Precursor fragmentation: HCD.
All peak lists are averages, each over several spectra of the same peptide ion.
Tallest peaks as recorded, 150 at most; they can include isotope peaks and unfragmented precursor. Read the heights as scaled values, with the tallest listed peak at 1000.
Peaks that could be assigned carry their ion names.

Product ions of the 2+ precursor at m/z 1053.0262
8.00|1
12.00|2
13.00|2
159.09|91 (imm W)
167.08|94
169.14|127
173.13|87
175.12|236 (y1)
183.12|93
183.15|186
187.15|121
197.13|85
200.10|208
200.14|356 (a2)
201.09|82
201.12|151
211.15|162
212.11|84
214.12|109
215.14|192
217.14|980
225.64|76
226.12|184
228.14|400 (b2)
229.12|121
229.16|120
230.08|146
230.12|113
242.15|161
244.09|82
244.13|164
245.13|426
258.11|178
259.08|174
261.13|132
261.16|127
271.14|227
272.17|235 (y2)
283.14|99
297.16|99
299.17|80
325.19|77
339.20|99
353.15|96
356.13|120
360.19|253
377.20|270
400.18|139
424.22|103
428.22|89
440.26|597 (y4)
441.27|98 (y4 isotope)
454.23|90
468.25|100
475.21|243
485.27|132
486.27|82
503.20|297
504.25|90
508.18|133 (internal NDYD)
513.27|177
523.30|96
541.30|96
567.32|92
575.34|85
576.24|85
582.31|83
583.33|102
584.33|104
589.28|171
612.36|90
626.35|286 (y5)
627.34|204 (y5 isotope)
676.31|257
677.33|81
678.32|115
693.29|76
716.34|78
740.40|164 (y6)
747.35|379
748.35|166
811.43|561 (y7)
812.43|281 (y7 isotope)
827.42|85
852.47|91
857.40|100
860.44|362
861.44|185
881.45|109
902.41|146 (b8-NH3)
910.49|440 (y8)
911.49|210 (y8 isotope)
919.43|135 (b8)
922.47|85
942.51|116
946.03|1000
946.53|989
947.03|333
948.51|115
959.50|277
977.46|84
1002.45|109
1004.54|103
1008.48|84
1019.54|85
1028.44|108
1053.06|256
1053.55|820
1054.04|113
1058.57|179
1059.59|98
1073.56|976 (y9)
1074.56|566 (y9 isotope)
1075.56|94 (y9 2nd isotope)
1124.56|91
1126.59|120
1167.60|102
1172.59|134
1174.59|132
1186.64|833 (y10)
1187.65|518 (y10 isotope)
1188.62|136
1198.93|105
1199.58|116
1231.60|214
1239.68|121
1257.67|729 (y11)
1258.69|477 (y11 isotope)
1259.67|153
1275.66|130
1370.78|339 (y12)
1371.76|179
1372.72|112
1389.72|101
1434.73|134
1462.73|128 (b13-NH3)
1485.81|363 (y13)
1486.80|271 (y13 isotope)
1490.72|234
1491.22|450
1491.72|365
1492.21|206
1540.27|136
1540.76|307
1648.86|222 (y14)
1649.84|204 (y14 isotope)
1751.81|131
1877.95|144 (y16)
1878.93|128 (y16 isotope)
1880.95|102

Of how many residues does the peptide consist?
Residues: 18.

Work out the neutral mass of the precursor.
From (m/z − 1.00728) × 2 we get 2104.038 Da.

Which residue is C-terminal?
That is arginine (R).

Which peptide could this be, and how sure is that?
1) NLNDYDLALYVANWPAPR	very high

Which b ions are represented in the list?
b2 and b8.

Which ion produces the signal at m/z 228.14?
Ion: b2. m/z: 228.14. Corresponds to the first 2 residues (NL), charge 1+.